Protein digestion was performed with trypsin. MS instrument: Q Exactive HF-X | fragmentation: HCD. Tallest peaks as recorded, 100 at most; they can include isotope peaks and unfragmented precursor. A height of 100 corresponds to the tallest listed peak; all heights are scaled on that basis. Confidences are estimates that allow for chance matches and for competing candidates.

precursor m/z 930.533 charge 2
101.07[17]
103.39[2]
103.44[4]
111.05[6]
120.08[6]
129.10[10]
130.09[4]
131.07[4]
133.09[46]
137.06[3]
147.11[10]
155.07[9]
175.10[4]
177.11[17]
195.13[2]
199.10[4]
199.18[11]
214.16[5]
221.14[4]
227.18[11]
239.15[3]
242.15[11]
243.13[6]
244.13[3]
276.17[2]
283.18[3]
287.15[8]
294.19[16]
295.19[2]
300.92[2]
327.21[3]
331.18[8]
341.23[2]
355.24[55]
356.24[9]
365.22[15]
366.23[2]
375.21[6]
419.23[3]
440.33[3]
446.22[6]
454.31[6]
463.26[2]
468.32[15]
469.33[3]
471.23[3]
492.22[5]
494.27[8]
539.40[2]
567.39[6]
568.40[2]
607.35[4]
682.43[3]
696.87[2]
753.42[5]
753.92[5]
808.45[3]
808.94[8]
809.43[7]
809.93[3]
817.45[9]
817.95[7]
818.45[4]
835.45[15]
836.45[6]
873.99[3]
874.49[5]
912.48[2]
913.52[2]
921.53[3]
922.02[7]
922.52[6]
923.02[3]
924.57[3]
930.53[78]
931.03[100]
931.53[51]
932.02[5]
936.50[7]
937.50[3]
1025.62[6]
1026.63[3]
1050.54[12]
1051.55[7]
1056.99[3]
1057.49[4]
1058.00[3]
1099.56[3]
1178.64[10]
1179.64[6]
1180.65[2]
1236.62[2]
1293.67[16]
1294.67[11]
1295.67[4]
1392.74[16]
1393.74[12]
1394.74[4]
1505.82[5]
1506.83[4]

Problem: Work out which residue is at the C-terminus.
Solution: Lysine [K].

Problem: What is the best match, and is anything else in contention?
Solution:
- LLQIVDKNTPMLEAFK, 0.99

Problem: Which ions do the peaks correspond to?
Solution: 931.03 = prec(2+)+i | 930.53 = prec(2+) | 355.24 = b3 | 931.53 = prec(2+)+2i | 101.07 = Q immonium | 294.19 = y2 | 1392.74 = y12 | 1293.67 = y11 | 468.32 = b4 | 835.45 = y7 | 365.22 = y3 | 1393.74 = y12+i | 1050.54 = y9 | 199.18 = a2 | 1294.67 = y11+i | 227.18 = b2 | 242.15 = int(LQ) | 147.11 = y1 | 129.10 = y1-H2O | 1178.64 = y10 | 817.45 = y14(2+) | 356.24 = b3+i | 808.94 = y14-NH3(2+) | 494.27 = y4 | 817.95 = y14(2+)+i | 922.02 = prec-NH3(2+) | 936.50 = y8 | 1051.55 = y9+i | 809.43 = y14-NH3(2+)+i | 1179.64 = y10+i | 922.52 = prec-NH3(2+)+i | 120.08 = F immonium | 836.45 = y7+i | 567.39 = b5 | 1025.62 = b9 | 454.31 = int(LQIV) | 1505.82 = y13 | 874.49 = y15(2+)+i | 753.42 = y13(2+) | 214.16 = int(LQ-CO) | 753.92 = y13(2+)+i | 1506.83 = y13+i | 130.09 = y1-NH3 | 607.35 = y5 | 1394.74 = y12+2i | 1295.67 = y11+2i | 818.45 = y14(2+)+2i | 440.33 = a4 | 873.99 = y15(2+) | 682.43 = b6 | 469.33 = b4+i | 808.45 = y14-H2O(2+) | 921.53 = prec-H2O(2+) | 924.57 = b8 | 937.50 = y8+i | 923.02 = prec-NH3(2+)+2i | 1026.63 = b9+i | 244.13 = int(DK) | 809.93 = y14-NH3(2+)+2i | 471.23 = int(PMLE) | 539.40 = a5 | 366.23 = y3+i | 295.19 = y2+i | 276.17 = y2-H2O | 341.23 = int(QIV) | 1180.65 = y10+2i | 696.87 = y12(2+) | 568.40 = b5+i

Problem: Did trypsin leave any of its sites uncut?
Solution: Missed sites: 1, after K7.

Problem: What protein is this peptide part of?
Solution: Cell division protein FtsZ (ftsZ, A0A1D2K4K9, Brochothrix thermosphacta), residues 169 to 184.

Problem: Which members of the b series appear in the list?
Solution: b2, b3, b4, b5, b6, b8 and b9.

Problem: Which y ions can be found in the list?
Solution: y1, y2, y3, y4, y5, y7, y8, y9, y10, y11, y12, y13, y14 and y15.